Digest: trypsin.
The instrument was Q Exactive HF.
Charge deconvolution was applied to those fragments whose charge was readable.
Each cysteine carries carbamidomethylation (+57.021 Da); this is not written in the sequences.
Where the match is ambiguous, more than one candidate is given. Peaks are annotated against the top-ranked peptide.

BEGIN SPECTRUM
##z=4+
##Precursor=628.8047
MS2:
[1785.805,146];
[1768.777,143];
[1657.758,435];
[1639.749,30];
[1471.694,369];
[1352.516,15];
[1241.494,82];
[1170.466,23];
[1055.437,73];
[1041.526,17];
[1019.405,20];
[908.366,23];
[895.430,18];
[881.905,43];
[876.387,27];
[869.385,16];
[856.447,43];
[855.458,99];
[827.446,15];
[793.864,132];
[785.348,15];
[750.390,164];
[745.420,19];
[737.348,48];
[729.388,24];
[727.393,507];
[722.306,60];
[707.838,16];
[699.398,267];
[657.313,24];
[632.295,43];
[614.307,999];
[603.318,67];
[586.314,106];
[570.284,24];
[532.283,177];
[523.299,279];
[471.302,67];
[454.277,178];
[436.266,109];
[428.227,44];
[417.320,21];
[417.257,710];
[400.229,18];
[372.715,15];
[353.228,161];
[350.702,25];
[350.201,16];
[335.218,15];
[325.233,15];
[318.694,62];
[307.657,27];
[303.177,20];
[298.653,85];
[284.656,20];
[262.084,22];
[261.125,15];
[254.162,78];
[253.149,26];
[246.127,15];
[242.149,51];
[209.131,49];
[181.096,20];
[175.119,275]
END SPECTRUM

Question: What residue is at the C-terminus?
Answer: It is arginine (R).

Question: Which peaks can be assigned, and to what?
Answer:
- y1+, 175.119
- y4++, 209.131
- int LQ, 242.149
- b2+, 254.162
- int TC, 262.084
- b5-H2O++, 298.653
- b5++, 307.657
- a3+, 325.233
- b3-H2O+, 335.218
- b3+, 353.228
- y4-NH3+, 400.229
- y4+, 417.257
- b7++, 428.227
- b4-H2O+, 436.266
- b4+, 454.277
- y5+, 532.283
- a5+, 586.314
- y6+, 603.318
- b5+, 614.307
- y11++, 657.313
- a6+, 699.398
- y12++, 707.838
- b6+, 727.393
- b20+++, 737.348
- y7+, 750.390
- y14-NH3++, 785.348
- y14++, 793.864
- b7+, 855.458
- b15++, 881.905
- b9+, 1041.526
- y13+, 1471.694
- y15-H2O+, 1639.749
- y15+, 1657.758
- y16-NH3+, 1768.777
- y16+, 1785.805

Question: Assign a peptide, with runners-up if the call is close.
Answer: RPVTCLQADGTYREDFADGGKR
Probability: 0.99